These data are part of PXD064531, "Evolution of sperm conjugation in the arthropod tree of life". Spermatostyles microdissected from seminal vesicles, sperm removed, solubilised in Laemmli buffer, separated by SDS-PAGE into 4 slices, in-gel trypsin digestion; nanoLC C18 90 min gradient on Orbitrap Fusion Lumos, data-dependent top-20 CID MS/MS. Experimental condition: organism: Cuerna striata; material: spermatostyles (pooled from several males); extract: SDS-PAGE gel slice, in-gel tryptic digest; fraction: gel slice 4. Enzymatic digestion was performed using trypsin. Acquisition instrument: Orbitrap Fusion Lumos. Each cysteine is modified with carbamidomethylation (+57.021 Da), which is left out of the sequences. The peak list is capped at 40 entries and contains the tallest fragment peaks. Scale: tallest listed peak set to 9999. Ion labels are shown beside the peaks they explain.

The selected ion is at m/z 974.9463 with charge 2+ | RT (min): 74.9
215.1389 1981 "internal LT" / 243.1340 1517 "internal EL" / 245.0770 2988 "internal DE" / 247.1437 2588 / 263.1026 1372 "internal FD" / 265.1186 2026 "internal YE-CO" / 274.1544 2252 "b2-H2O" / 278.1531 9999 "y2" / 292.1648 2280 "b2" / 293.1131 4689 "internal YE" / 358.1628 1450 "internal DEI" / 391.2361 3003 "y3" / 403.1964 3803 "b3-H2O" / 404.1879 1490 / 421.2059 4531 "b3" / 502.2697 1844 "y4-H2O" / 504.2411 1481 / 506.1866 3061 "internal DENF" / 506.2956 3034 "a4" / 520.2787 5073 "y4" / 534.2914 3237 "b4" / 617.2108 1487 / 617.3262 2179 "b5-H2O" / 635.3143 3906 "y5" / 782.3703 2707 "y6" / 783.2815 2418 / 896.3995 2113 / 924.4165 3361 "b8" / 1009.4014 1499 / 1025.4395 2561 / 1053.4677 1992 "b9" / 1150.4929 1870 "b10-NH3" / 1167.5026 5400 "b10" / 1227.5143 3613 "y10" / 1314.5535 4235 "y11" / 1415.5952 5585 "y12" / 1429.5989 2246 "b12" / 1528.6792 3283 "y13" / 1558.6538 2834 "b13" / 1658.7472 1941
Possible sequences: {"KYELTSSDENFDEIMK": 0.99}
Modifications: none
Molecular formula: C84H129N19O32S
Calculated monoisotopic mass: 1947.8772 Da
Share of listed intensity explained: 85%
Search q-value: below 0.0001
Observed mass: 1947.878 Da